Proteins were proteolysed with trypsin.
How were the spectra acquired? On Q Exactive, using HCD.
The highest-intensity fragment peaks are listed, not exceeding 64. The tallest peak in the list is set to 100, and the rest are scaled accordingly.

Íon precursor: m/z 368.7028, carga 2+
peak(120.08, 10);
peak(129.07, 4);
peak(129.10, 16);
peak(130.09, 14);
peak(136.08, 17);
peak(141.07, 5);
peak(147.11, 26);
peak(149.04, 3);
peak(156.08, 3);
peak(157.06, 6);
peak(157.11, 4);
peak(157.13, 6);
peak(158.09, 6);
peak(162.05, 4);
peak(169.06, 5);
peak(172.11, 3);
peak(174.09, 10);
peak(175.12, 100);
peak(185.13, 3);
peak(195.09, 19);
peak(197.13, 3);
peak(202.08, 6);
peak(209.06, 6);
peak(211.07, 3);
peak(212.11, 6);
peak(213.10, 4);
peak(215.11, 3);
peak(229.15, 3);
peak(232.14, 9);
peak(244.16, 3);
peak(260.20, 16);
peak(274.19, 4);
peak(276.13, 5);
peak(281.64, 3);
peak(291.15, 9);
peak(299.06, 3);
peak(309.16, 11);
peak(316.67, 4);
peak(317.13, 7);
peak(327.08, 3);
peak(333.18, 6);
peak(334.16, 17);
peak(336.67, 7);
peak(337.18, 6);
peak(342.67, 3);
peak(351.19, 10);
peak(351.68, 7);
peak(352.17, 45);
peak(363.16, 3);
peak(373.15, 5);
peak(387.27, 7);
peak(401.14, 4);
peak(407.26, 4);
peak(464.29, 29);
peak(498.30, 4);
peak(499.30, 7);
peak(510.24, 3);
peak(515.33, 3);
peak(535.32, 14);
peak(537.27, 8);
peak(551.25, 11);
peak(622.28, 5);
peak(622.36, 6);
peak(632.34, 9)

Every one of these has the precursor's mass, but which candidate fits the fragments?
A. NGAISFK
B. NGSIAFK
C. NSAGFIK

The answer is C.

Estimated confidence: high, 99%
Fragment assignments:
* 120.08 = immonium F
* 129.10 = y1-H2O
* 130.09 = y1-NH3
* 147.11 = y1
* 174.09 = a2
* 202.08 = b2
* 260.20 = y2
* 276.13 = int(AGF)
* 363.16 = int(SAGF)
* 407.26 = y3
* 464.29 = y4
* 535.32 = y5
* 622.36 = y6